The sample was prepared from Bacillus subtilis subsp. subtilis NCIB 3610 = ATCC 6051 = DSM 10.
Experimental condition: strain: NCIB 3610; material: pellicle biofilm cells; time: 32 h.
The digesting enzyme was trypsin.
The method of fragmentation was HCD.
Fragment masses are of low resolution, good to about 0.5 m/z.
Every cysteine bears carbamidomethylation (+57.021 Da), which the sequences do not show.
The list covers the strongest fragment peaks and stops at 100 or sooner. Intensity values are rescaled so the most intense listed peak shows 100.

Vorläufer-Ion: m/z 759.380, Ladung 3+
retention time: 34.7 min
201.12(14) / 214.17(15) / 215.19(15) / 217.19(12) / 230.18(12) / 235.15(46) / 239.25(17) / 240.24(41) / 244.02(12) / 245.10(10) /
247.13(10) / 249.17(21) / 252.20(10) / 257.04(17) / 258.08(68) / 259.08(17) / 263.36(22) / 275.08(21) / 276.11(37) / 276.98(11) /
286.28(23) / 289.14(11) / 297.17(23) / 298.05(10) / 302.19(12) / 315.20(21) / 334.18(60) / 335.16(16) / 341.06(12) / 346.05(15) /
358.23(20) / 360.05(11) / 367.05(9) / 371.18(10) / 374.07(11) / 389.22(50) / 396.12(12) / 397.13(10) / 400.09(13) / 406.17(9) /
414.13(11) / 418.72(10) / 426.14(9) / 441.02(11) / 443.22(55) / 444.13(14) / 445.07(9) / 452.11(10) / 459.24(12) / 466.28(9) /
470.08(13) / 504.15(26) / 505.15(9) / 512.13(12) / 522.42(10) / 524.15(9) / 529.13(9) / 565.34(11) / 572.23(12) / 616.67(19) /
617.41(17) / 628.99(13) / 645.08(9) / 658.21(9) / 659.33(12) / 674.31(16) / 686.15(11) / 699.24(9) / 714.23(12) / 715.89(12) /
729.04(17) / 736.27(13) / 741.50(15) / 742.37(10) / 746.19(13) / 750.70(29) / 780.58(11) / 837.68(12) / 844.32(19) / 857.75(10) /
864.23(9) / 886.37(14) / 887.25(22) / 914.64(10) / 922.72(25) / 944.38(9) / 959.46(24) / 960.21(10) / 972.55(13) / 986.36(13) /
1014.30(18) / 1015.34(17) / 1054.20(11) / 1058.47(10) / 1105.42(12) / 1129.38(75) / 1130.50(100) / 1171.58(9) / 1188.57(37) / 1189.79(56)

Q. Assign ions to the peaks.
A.
275.08  y2+ +QK
443.22  y4+ +PA
572.23  y5+ +E
944.38  y8+ +EEN
1188.57  y10+ +PF
780.58  y13++ +DQK
334.18  b3+ +GIY
504.15  b5+ +VA
258.08  y2-NH3+
444.13  y4+ iso1
505.15  b5+ iso1

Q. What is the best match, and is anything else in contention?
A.
- GIYVAVNDQKPFEENEPAQK (confident, 99%)